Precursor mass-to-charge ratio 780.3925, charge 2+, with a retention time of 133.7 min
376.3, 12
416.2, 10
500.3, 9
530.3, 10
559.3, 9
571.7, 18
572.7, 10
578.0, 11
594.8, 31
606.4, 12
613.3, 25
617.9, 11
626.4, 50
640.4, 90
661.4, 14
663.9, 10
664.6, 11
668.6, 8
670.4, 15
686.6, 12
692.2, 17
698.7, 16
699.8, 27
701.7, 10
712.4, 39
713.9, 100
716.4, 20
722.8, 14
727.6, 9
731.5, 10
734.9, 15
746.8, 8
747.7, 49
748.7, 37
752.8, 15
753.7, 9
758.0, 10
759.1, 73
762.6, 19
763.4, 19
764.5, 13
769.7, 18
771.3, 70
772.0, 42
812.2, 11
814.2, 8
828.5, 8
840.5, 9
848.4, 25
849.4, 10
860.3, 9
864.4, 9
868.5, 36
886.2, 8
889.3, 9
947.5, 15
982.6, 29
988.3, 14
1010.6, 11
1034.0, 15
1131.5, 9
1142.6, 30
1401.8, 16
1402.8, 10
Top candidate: [TMT6plex]-AGAAIVGVNC[Carbamidomethyl]HFD
Conf.: very strong
Not ruled out: none in contention
Molecular formula: C65[13C]4H107N18[15N]O20S
Precursor mass error: -3.9 ppm
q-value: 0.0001
Peak identities: 713.9 = b12(2+), 640.4 = b11(2+), 771.3 = prec-H2O(2+), 712.4 = b6, 868.5 = b8, 1142.6 = b10, 982.6 = b9, 613.3 = b5, 848.4 = y7, 692.2 = y5, 947.5 = y8, 849.4 = y7 isotope, 1131.5 = y10, 500.3 = b4, 840.5 = a8

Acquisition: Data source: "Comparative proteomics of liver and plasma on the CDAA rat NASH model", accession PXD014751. Source organism: Rattus norvegicus. Sample conditions: strain: Han Wistar (RjHan:WI); time: 12 weeks on diet; diet: CDAA and CSAA animals mixed in one TMT plex. Digestion enzyme: trypsin. Spectra were recorded on Orbitrap Fusion Lumos using CID fragmentation. Expect fragment mass errors of up to 0.5 m/z.